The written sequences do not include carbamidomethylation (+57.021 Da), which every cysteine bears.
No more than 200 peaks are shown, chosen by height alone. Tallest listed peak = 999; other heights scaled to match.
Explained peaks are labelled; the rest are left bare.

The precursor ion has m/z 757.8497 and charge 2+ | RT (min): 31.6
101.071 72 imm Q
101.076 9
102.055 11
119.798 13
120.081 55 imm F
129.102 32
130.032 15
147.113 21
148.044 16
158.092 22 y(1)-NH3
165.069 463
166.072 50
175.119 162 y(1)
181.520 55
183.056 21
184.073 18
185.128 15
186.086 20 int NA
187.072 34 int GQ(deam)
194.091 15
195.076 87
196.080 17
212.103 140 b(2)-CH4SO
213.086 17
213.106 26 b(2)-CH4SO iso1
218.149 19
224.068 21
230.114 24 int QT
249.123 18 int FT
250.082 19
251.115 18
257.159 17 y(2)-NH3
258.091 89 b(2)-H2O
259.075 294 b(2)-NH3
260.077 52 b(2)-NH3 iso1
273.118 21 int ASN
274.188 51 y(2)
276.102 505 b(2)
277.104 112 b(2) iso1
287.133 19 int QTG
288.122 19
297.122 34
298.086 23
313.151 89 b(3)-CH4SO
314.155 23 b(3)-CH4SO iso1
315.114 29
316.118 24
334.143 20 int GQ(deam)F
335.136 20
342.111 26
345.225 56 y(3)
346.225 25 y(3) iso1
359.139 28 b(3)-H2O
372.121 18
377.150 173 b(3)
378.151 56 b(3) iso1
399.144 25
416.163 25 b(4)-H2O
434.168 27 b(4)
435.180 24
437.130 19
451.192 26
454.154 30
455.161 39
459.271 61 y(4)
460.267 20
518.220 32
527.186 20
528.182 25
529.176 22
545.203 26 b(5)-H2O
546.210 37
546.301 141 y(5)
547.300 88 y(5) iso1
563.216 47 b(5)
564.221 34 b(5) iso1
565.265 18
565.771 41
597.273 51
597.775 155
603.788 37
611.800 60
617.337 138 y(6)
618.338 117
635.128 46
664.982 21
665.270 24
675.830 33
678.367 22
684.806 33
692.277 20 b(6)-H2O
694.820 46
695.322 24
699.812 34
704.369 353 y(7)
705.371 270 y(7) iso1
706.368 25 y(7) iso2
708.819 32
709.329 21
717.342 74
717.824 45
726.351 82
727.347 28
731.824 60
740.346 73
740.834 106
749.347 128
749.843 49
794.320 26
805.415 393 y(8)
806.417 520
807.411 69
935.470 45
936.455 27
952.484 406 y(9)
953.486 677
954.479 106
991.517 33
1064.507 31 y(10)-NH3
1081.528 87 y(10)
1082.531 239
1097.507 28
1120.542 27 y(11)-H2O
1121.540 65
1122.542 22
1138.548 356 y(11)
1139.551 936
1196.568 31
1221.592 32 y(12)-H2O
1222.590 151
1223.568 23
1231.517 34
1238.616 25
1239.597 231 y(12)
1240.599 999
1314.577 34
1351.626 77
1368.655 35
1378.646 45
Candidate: M(ox)QTGQ(deam)FTSASNAVR
Match probability: 99%
Modified residues: oxidation on M1 and deamidation on Q5
Formula: C61H99N19O24S
Theoretical neutral mass: 1513.6831 Da
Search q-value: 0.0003
Protein: S-adenosylmethionine carrier 1 (KIW84_071365, A0A9D4ZUQ4)
Location: 158-171
Species: Pisum sativum
Residues the ladder does not order: M1-Q2

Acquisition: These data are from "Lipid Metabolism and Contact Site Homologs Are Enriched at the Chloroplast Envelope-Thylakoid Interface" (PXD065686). The analysed material came from Lathyrus oleraceus. Conditions of this sample: material: chloroplast membrane fraction; extract: sucrose gradient membrane fraction, in-gel tryptic digest. The digest was prepared with trypsin. Acquisition instrument: Orbitrap Eclipse.